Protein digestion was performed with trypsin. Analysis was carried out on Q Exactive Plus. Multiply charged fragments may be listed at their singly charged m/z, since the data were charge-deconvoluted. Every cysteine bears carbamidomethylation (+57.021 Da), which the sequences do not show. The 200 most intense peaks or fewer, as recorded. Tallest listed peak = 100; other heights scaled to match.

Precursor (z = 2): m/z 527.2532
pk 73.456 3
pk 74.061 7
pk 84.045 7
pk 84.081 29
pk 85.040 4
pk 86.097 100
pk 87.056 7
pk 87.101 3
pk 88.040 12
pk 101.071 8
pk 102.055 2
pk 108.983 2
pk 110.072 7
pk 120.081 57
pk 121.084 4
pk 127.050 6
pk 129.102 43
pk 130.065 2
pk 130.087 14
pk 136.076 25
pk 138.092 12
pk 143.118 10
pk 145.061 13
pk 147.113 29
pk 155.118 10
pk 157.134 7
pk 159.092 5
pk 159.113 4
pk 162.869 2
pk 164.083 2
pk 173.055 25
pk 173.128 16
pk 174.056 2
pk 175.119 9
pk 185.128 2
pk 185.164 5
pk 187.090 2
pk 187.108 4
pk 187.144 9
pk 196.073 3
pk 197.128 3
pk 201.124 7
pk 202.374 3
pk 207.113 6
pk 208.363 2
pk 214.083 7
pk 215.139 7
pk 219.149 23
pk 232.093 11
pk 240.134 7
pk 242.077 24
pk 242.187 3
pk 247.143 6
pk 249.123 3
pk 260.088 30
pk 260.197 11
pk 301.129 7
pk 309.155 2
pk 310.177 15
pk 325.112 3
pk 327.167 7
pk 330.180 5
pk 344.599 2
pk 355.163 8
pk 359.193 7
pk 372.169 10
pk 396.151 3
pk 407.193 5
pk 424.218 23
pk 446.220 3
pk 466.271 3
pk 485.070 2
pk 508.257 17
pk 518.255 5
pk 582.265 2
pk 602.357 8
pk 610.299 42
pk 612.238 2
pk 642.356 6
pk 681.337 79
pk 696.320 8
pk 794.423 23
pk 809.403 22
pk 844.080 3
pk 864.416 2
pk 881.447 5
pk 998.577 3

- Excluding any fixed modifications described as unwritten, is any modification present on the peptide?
  No reportable modification.

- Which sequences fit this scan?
  DGSLAWNYK
Confidence: firm

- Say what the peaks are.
  m/z 84.081: Imm-K-NH3
m/z 86.097: Imm-L/I
m/z 87.056: Imm-N
m/z 87.101: Imm-L/I isotope
m/z 88.040: a1
m/z 129.102: y1-H2O
m/z 130.087: y1-NH3
m/z 136.076: Imm-Y
m/z 145.061: a2
m/z 147.113: y1
m/z 157.134: int LA-CO
m/z 159.092: Imm-W
m/z 173.055: b2
m/z 173.128: int SL-CO
m/z 185.128: int LA
m/z 201.124: int SL
m/z 232.093: a3
m/z 242.077: b3-H2O
m/z 260.088: b3
m/z 301.129: int WN
m/z 310.177: y2
m/z 355.163: b4-H2O
m/z 372.169: int AWN
m/z 407.193: y3-NH3
m/z 424.218: y3
m/z 518.255: parent-H2O++
m/z 610.299: y4
m/z 681.337: y5
m/z 794.423: y6
m/z 864.416: y7-NH3
m/z 881.447: y7